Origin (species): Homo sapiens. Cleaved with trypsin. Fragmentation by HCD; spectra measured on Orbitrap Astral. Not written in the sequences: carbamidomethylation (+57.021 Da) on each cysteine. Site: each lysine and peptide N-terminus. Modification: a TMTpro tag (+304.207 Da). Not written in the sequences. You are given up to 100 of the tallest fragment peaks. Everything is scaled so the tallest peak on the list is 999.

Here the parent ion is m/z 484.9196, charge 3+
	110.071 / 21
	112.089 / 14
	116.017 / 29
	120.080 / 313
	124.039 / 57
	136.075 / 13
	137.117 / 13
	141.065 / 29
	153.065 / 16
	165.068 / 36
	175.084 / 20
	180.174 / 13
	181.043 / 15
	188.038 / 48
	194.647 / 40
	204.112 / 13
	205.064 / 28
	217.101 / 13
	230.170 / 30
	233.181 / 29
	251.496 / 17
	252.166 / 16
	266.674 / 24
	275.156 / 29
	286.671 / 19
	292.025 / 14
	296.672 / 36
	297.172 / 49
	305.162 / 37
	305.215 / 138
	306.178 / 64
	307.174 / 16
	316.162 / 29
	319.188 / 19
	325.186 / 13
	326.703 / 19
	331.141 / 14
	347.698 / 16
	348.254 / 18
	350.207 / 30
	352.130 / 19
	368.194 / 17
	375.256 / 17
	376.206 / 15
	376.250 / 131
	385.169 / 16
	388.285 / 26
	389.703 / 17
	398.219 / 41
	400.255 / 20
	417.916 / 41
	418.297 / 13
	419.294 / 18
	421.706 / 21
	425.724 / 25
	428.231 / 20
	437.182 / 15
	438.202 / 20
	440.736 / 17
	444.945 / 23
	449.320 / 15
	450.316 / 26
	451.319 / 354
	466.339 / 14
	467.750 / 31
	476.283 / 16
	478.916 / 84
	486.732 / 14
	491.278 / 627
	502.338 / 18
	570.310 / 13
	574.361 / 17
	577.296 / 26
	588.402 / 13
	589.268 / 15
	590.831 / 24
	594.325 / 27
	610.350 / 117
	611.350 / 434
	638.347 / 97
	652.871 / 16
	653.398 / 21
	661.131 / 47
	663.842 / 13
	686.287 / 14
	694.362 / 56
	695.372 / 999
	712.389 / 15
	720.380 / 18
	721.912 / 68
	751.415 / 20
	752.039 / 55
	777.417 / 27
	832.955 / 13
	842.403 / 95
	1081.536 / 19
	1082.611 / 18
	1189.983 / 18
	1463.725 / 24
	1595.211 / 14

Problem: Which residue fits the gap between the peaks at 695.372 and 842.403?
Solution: It works out to 147.031, which fits methionine (M) with oxidation (residue mass 147.035).

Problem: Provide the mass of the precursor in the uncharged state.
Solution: The neutral mass is 1451.737 Da, from (m/z − 1.00728) × 3.

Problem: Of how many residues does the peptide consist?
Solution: A total of 7 residues.

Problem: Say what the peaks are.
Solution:
120.080: imm F
205.064: GM[Oxidation] internal
305.215: whole tag
306.178: y2 2+
348.254: a1
352.130: FGM[Oxidation] internal
376.250: b1
451.319: y1
478.916: parent-H2O 3+
491.278: b2
594.325: y2-NH3
610.350: a3
611.350: y2
638.347: b3
695.372: b4
842.403: b5

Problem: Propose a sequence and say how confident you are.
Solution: ADFGM[Oxidation]CK
Conf.: 99%
Could also be: -

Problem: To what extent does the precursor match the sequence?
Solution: Error -1.9 ppm vs. calculated m/z 484.9205.

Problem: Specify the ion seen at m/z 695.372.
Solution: At m/z 695.372: b4, corresponding to the first 4 residues (ADFG), charge 1+.

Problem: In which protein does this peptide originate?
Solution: Protein kinase C alpha type (PRKCA, P17252), residues 480 to 486 (not unique: other genes encoding it, 5).

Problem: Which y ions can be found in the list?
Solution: y1 and y2.